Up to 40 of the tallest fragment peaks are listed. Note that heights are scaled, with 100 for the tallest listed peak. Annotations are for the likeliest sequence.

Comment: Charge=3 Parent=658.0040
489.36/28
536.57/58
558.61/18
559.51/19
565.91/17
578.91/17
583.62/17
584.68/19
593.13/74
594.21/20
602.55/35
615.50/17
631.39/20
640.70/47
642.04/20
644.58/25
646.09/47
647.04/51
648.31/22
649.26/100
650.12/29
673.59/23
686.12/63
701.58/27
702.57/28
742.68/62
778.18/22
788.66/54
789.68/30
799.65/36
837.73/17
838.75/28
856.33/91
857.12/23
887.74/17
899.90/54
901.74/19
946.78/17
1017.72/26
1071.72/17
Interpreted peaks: {"y4": 489.36, "y5 +L": 602.55, "y6 +A": 673.59, "y7 +D": 788.66, "y8 +L": 901.74, "b5": 559.51, "b10": 1071.72, "b10²⁺": 536.57, "b11²⁺ +L": 593.13, "b13²⁺ +DA": 686.12, "b14²⁺ +L": 742.68, "b15²⁺ +N": 799.65, "b16²⁺ +L": 856.33, "b17²⁺ +S": 899.90, "y7 isotope": 789.68}
Possible identities:
* KGDEEEAAQLLDALNLSR: confident, 99%
Formula: C82H138N24O32
Matched intensity: 49%
Backbone bonds with an ion: 9 of 17
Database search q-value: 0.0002
Protein: MINDY deubiquitinase domain-containing protein (SELMODRAFT_437710, D8QP19)
Protein positions: 245-262
Organism: Selaginella moellendorffii

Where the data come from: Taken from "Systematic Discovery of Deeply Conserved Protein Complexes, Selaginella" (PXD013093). The specimen is from Selaginella moellendorffii. Conditions of this sample: run type: fraction series; material: green tissue; extract: native protein extract, size exclusion chromatography; fraction: SEC fraction 04. The peptides result from digestion with trypsin. Acquisition was done on Orbitrap Fusion Lumos. Low-resolution MS/MS; allow 0.5 m/z on fragment masses.